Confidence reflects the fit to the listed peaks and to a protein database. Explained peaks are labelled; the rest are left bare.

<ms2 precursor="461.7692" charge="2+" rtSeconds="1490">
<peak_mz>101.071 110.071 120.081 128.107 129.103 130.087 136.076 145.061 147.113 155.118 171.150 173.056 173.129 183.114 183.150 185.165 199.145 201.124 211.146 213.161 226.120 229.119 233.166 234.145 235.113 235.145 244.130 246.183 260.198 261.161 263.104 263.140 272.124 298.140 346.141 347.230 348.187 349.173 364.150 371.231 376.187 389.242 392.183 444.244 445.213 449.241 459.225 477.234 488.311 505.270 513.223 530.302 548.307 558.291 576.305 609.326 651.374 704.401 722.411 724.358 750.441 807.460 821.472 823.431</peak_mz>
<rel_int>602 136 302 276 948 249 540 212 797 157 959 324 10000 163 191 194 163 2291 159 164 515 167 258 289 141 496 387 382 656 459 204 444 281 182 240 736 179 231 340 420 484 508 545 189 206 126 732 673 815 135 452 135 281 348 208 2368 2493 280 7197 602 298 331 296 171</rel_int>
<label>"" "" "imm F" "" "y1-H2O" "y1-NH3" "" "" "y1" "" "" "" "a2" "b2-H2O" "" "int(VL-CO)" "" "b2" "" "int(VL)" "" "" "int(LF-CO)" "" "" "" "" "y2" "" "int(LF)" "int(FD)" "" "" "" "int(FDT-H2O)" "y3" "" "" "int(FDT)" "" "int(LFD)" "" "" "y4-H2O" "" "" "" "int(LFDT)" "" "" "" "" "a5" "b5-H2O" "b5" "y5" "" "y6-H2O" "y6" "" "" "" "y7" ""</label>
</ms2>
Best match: TVLFDTVK
Certainty: almost certain
Modifications: none
Elemental formula: C43H71N9O13
Matched intensity: 66%
Cleavages seen: 6 of 7
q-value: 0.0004
Protein match: Rubredoxin-oxygen oxidoreductase (roO, Q726B7)
Taxon: Nitratidesulfovibrio vulgaris
Observed mass: 921.524 Da
Residues whose order the peaks leave open: F4-D5

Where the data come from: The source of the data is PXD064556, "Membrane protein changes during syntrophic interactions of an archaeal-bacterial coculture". The study covers Nitratidesulfovibrio vulgaris str. Hildenborough and Methanococcus maripaludis S2. Experimental condition: material: whole cells; medium: CCMA medium, anaerobic, 37 °C; time: stationary phase. The digestion used trypsin. Measured on Orbitrap Exploris 480 (HCD).